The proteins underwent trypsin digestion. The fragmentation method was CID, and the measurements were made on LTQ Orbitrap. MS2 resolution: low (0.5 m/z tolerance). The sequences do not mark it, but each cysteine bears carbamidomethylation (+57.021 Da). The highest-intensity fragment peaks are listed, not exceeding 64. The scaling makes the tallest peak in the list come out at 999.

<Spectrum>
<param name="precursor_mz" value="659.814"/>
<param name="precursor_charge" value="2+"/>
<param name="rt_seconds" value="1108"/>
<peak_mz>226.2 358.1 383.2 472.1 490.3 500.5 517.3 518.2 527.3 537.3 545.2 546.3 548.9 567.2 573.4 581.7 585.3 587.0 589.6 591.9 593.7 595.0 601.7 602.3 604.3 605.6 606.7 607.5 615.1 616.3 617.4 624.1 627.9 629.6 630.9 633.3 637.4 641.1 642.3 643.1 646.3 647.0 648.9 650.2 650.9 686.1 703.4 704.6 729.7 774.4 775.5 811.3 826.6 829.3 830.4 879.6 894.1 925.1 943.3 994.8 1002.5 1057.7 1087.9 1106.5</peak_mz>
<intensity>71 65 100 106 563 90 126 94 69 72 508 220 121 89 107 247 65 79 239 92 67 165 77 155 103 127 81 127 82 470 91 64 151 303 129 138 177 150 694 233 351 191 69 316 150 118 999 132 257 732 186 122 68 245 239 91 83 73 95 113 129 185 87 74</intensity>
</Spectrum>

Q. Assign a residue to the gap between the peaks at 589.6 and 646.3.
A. A residue mass of 57.0, that of glycine (G), matches the observed gap of 56.7.

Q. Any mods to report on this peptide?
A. No modification to report.

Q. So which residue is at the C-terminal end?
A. R, that is, arginine.

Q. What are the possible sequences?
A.
* GVCEVAGGVNNSR (prob. 0.99)

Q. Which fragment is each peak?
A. 358.1 -> y3-H2O+; 472.1 -> y4-H2O+; 490.3 -> y4+; 517.3 -> a5+; 527.3 -> b5-H2O+; 545.2 -> b5+; 546.3 -> b5+ M+1; 589.6 -> y5+; 616.3 -> b6+; 617.4 -> b6+ M+1; 646.3 -> y6+; 650.9 -> p-H2O++; 703.4 -> y7+; 774.4 -> y8+; 775.5 -> y8+ M+1; 811.3 -> b9-H2O+; 829.3 -> b9+; 943.3 -> b10+; 1002.5 -> y10+

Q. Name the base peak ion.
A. The peak at m/z 703.4 belongs to y7+, i.e. the last 7 residues (GGVNNSR), charge 1+.

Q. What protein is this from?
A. Intraflagellar transport protein component, putative (Tb10.61.1590, Q388B0), residues 634 to 646.

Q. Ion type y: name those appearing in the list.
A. y4, y5, y6, y7, y8 and y10.

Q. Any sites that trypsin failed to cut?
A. No site was missed.